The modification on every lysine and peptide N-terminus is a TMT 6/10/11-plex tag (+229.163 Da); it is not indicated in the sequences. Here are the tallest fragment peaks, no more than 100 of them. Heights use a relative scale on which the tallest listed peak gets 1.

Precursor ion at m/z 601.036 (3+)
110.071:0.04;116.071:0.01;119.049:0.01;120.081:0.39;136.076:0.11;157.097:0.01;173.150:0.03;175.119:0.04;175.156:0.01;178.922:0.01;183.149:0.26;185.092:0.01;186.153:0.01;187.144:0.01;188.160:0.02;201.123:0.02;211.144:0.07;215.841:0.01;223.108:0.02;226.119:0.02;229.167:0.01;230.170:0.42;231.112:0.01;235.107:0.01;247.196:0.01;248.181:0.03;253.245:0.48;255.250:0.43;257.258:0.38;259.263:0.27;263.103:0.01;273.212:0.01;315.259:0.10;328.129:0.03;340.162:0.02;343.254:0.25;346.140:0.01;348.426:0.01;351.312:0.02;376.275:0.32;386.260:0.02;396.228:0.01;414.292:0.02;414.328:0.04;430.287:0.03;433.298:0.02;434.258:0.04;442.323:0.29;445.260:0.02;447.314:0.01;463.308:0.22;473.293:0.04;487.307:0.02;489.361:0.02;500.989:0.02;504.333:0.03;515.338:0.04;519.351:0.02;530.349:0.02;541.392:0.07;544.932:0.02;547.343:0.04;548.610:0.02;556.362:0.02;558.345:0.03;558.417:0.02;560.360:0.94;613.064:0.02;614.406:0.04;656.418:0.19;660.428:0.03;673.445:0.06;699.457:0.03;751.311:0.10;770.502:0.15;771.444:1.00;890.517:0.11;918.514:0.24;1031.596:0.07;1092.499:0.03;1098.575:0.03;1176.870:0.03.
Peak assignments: y1 +K = 376.275; y2 +S = 463.308; y3 +P = 560.360; y4 +L = 673.445; y5 +P = 770.502; b1 +L = 343.254; b2 +V = 442.323; b3 +V = 541.392; b4 +D = 656.418; b5 +D = 771.444; b6 +F = 918.514; b7 +L = 1031.596; a1 = 315.259; a2 = 414.328; a6 = 890.517; int. PS-28 = 157.097; int. LP-28 = 183.149; int. PS = 185.092; int. LP = 211.144; int. DF-28 = 235.107; int. DF = 263.103; immonium F = 120.081; whole tag = 230.170
Leading candidate: LVVDDFLPLPSK
How sure: 0.99
Elemental formula: C80[13C]8H143N15[15N]2O22
Calculated mass: 1800.0803 Da
Share of listed intensity explained: 64%
Cleavages seen: 11 of 11
Source protein: UTP--glucose-1-phosphate uridylyltransferase (KIW84_054109, A0A9D5AHV9)
Residues: 174-185
Organism: Pisum sativum
Neutral mass: 1800.086 Da

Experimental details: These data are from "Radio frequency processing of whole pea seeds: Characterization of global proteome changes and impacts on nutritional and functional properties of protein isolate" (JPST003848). Source species: Lathyrus oleraceus subsp. oleraceus. Sample details: material: seed protein isolate. The peptides come from proteins digested with trypsin. Note that the instrument was Q Exactive.